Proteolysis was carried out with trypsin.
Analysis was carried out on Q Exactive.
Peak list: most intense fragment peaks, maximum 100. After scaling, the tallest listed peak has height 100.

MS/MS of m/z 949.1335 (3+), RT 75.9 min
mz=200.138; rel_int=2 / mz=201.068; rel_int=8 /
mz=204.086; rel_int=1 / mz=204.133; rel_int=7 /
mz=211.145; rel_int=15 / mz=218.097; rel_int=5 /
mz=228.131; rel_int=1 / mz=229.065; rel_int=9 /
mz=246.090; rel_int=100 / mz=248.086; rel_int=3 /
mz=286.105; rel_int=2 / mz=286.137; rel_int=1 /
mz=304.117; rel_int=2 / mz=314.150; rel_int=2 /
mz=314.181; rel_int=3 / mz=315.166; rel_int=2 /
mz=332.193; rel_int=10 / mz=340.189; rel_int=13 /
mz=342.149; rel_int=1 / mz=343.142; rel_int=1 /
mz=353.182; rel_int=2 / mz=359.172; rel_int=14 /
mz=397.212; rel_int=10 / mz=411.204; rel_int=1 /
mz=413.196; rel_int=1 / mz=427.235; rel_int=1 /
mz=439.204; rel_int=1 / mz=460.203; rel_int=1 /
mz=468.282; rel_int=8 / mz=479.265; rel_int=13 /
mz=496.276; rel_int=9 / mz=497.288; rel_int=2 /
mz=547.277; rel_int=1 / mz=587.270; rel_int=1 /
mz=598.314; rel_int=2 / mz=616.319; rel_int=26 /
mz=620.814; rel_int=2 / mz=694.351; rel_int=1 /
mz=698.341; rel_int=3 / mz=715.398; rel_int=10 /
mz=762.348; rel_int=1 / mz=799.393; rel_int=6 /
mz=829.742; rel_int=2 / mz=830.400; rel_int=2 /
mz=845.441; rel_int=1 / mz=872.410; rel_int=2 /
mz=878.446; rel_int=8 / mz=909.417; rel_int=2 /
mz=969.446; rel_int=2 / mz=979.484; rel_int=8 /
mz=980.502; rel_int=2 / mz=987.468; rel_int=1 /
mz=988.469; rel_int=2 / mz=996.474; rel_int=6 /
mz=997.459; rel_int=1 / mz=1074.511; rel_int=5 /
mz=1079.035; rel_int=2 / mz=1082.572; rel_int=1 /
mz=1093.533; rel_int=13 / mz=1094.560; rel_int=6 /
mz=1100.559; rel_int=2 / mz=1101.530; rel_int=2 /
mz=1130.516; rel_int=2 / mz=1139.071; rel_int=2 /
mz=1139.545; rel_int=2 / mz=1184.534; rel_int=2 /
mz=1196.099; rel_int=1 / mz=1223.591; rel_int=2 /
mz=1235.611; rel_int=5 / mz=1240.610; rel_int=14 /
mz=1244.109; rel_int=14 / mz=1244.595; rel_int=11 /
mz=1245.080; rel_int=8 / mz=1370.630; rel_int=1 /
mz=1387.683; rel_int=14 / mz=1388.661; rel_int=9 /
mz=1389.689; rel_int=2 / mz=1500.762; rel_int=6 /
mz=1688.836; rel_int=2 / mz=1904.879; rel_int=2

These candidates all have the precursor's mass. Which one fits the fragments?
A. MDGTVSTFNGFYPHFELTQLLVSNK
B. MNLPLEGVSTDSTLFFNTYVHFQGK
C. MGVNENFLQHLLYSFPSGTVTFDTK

B
Matched b and y ions stand at 0 for A, 22 for B and 0 for C.

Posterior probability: 99%
Marked peaks:
* 204.133 = y2
* 332.193 = y3
* 479.265 = y4
* 616.319 = y5
* 715.398 = y6
* 878.446 = y7
* 979.484 = y8
* 1093.533 = y9
* 547.277 = y9++
* 1240.610 = y10
* 620.814 = y10++
* 1387.683 = y11
* 694.351 = y11++
* 1500.762 = y12
* 1688.836 = y14
* 996.474 = y17++
* 1074.511 = y19++
* 1244.109 = y22++
* 829.742 = y22+++
* 246.090 = b2
* 359.172 = b3
* 698.341 = b6
* 1244.595 = b12
* 314.181 = y3-H2O
* 315.166 = y3-NH3
* 1223.591 = y10-NH3
* 1370.630 = y11-NH3
* 987.468 = y17-H2O++
* 1130.516 = y20-NH3++
* 1235.611 = y22-NH3++
* 229.065 = b2-NH3
* 342.149 = b3-NH3
* 439.204 = b4-NH3
* 1139.545 = b11-H2O
* 218.097 = a2
* 211.145 = int(LP)
* 286.137 = int(EGV)
* 340.189 = int(PLE)
* 413.196 = int(HFQ)
* 496.276 = int(PLEGV)